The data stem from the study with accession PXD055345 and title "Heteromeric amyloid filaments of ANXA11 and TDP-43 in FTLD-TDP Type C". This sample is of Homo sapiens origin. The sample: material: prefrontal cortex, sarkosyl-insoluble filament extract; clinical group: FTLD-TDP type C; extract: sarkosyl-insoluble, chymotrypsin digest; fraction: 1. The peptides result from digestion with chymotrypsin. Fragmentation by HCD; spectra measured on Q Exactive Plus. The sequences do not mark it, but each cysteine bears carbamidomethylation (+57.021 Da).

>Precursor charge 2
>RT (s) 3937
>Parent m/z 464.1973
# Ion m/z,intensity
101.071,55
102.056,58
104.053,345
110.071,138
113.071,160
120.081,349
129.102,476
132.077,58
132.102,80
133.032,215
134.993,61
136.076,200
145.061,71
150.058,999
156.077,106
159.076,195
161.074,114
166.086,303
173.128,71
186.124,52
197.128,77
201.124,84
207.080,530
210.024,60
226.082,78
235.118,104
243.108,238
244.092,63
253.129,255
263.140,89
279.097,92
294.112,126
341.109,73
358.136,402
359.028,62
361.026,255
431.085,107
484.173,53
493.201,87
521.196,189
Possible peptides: {"NQDYLSGM": "99%"}
Modifications: none; Molecular formula: C38H58N10O15S; Mass error: -0.4 ppm; Intensity explained: 52%; Cleavages seen: 6 of 7; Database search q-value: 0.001; Measured neutral mass: 926.380 Da; Residues the ladder does not order: N1-Q2
Ion assignments: 150.058 is y1+, 207.080 is y2+, 358.136 is b3+, 104.053 is imm(M), 243.108 is b2+, 136.076 is imm(Y), 521.196 is b4+, 294.112 is y3+, 279.097 is int(DY), 493.201 is a4+, 201.124 is int(LS), 226.082 is b2-NH3+, 341.109 is b3-NH3+, 173.128 is int(LS-CO), 145.061 is int(SG), 244.092 is int(QD), 101.071 is imm(Q)